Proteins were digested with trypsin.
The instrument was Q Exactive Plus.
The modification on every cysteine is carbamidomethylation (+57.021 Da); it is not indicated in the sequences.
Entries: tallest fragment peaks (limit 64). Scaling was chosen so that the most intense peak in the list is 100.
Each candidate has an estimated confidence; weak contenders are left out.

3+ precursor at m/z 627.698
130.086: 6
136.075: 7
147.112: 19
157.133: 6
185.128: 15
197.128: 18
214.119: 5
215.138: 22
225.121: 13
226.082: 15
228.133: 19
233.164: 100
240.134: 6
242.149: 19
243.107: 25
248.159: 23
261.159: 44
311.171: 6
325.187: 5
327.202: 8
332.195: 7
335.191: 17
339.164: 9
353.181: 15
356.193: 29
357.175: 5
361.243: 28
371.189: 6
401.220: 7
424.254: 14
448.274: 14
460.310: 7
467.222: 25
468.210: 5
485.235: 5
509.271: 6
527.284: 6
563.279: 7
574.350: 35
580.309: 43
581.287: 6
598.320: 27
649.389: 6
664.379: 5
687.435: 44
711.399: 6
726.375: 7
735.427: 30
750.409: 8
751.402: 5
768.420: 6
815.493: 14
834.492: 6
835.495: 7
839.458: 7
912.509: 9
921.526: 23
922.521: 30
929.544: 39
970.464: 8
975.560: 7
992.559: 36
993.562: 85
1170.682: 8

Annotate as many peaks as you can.
147.112	y1
248.159	y2
361.243	y3
460.310	y4
574.350	y5
687.435	y6
815.493	y7
929.544	y8
1170.682	y11
371.189	b3
485.235	b4
598.320	b5
711.399	b6
768.420	b7
839.458	b8
130.086	y1-NH3
912.509	y8-NH3
225.121	b2-H2O
353.181	b3-H2O
467.222	b4-H2O
468.210	b4-NH3
580.309	b5-H2O
581.287	b5-NH3
750.409	b7-H2O
751.402	b7-NH3
215.138	a2
242.149	internal IGA
327.202	internal LNV
356.193	internal LQN

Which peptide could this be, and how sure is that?
ELQNLIGAINQLNVLTK - 99%
Looks chimeric with: FLASVSTVLTSK (2+, m/z 626.86): b2 261.159, b3 332.195, y3 335.191, y4 448.274, y8 834.492, y10 992.559